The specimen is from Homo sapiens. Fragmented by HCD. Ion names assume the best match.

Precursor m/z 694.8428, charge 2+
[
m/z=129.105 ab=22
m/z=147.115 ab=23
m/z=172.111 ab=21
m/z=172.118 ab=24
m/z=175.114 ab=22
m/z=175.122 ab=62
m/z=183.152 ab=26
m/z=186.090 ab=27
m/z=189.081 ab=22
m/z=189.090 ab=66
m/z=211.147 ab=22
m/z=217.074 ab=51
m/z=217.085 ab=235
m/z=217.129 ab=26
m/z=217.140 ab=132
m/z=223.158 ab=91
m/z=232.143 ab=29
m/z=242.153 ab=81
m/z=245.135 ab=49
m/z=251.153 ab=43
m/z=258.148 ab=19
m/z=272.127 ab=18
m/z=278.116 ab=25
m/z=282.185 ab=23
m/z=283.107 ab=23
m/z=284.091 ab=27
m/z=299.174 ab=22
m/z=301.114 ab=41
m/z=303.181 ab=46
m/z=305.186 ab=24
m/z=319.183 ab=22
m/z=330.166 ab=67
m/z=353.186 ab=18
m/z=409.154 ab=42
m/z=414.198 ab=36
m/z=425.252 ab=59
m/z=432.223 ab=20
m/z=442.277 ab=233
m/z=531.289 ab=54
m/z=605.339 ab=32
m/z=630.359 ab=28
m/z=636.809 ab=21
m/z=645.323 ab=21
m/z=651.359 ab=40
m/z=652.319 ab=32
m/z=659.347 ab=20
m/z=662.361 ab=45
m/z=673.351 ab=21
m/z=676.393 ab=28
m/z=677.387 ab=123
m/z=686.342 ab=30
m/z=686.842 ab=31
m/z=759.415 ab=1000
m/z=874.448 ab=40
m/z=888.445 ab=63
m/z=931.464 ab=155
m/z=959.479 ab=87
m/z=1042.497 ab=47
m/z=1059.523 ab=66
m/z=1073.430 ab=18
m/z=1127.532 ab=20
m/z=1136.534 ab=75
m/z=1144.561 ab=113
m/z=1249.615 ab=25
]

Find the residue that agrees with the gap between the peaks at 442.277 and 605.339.
The distance between the peaks is 163.062, which fits the residue mass of tyrosine (Y), 163.063.

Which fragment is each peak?
175.122 y1, 232.143 y2, 442.277 y4, 605.339 y5, 662.361 y6, 759.415 y7, 874.448 y8, 931.464 y9, 1059.523 y10, 217.085 b2, 330.166 b3, 425.252 y4-NH3, 1042.497 y10-NH3, 189.090 a2, 686.342 parent-NH3++, 299.174 internal-LQG, 301.114 internal-QGD, 414.198 internal-LQGD, 686.842 parent-NH3++ isotope

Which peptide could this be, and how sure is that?
SELQGDPGYPLGR - 99%

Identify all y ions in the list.
y1, y2, y4, y5, y6, y7, y8, y9 and y10.

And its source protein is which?
Integrin alpha-L (ITGAL, P20701), residues 508 to 520.

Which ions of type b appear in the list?
b2 and b3.